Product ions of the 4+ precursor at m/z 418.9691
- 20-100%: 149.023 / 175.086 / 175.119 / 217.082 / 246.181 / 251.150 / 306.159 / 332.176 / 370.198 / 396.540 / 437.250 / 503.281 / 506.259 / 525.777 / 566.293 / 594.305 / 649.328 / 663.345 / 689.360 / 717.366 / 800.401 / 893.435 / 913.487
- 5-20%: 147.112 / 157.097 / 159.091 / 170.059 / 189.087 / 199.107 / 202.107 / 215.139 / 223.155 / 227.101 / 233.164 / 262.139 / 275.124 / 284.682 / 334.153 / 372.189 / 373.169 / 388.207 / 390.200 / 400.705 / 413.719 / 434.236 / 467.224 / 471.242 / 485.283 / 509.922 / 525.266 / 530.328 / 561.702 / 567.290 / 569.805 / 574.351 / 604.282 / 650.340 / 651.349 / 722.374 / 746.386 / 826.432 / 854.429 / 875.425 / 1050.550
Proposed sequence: [+43.0058]-LSEIHHLHPEYVR [very strong, 99%]
PTMs: carbamylation on the N-terminus
Formula: C75H113N23O21
Neutral mass: 1671.847 Da
Residues whose order the peaks leave open: S2-E3, Y11-V12
What each peak is: b1 (157.10), y1 (175.12), int SE-CO (189.09), int PE-CO (199.11), int SE (217.08), int IH-CO (223.16), int PE (227.10), int IH (251.15), int HH (275.12), y5++ (332.18), b3 (373.17), int IHH (388.21), y9+++ (396.54), y6++ (400.71), y10+++ (434.24), y3 (437.25), int SEIH (467.22), y12+++ (506.26), int HHLH (525.27), y8++ (525.78), y4 (566.29), y9++ (594.31), y5 (663.35), y6 (800.40), y7 (913.49), y8 (1050.55)

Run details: The sample analysed here came from Homo sapiens. Sample conditions: strain: NB4; material: cells; medium: RPMI-1640; method: label-free nanoLC-MS/MS, Q Exactive, Top10 HCD. Protease used: trypsin. MS2 fragmentation method: HCD.